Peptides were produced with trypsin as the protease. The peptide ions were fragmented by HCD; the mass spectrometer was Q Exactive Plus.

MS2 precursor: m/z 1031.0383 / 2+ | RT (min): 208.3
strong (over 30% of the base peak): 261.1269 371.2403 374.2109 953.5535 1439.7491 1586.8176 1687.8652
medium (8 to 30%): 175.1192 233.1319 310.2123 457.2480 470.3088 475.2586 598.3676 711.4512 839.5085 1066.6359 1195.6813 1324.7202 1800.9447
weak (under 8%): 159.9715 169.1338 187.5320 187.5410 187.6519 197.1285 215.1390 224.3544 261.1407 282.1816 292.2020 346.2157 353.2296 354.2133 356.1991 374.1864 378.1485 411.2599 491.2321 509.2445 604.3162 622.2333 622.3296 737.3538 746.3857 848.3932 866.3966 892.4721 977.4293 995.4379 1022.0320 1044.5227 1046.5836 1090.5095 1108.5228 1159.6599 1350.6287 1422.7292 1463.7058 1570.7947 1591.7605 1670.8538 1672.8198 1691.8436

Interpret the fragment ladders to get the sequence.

A precursor at m/z 1031.0383 with charge 2+ means a neutral mass of 2060.062 Da.

y series | from C-terminus | start H2O + H+ (19.018):
y1 175.1192: +156.1014 = R
y3 371.2403: +196.1211 = a gap consistent with P + V
y4 470.3088: +99.0685 = V
y5 598.3676: +128.0588 = Q
y6 711.4512: +113.0836 = L/I
y7 839.5085: +128.0573 = Q
y8 953.5535: +114.0450 = N
y9 1066.6359: +113.0824 = L/I
y10 1195.6813: +129.0454 = E
y11 1324.7202: +129.0389 = E
y12 1439.7491: +115.0289 = D
y13 1586.8176: +147.0685 = F
y14 1687.8652: +101.0476 = T
y15 1800.9447: +113.0795 = L/I
Interval from the last y ion to the full peptide (MH+): 260.12 = a gap consistent with L/I + M(+15.99), or P + Y

b series, read from the N-terminus, beginning at a proton (1.007):
b2 261.1269: +260.1196 = a gap consistent with L/I + M(+15.99), or P + Y
b3 374.2109: +113.0840 = L/I
b4 475.2586: +101.0477 = T
b5 622.3296: +147.0710 = F
b6 737.3538: +115.0242 = D
b7 866.3966: +129.0428 = E
b8 995.4379: +129.0413 = E
b9 1108.5228: +113.0849 = L/I
b11 1350.6287: +242.1059 = a gap consistent with N + Q
b12 1463.7058: +113.0771 = L/I
b13 1591.7605: +128.0547 = Q

That gives {260.1196}LTFDEELNQLQV{196.1211}R; these steps do not settle the rest. L is written for L/I.

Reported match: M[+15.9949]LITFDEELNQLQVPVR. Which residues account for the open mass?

M[+15.9949]L accounts for the 260.1196 gap (calc. 260.119).
PV accounts for the 196.1211 gap (calc. 196.121).
Calculated mass 2060.061 Da; observed 2060.062 Da.

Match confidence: 0.99
Fragment assignments: 371.2403 -> y3, 1687.8652 -> y14, 374.2109 -> b3, 261.1269 -> b2, 1439.7491 -> y12, 1586.8176 -> y13, 953.5535 -> y8, 233.1319 -> a2, 470.3088 -> y4, 1066.6359 -> y9, 598.3676 -> y5, 711.4512 -> y6, 1195.6813 -> y10, 1324.7202 -> y11, 839.5085 -> y7, 175.1192 -> y1, 310.2123 -> b3-CH4SO, 1800.9447 -> y15, 475.2586 -> b4, 457.2480 -> b4-H2O, 995.4379 -> b8, 215.1390 -> internal IT, 197.1285 -> b2-CH4SO, 977.4293 -> b8-H2O, 604.3162 -> b5-H2O, 737.3538 -> b6, 1350.6287 -> b11, 346.2157 -> a3, 354.2133 -> y3-NH3, 1090.5095 -> b9-H2O, 1463.7058 -> b12, 1591.7605 -> b13, 866.3966 -> b7, 1422.7292 -> y12-NH3, 1108.5228 -> b9, 1044.5227 -> b9-CH4SO, 411.2599 -> b4-CH4SO, 1672.8198 -> b14-H2O, 848.3932 -> b7-H2O, 356.1991 -> b3-H2O, 622.3296 -> b5, 353.2296 -> y3-H2O, 1022.0320 -> precursor-H2O++, 892.4721 -> y15-NH3++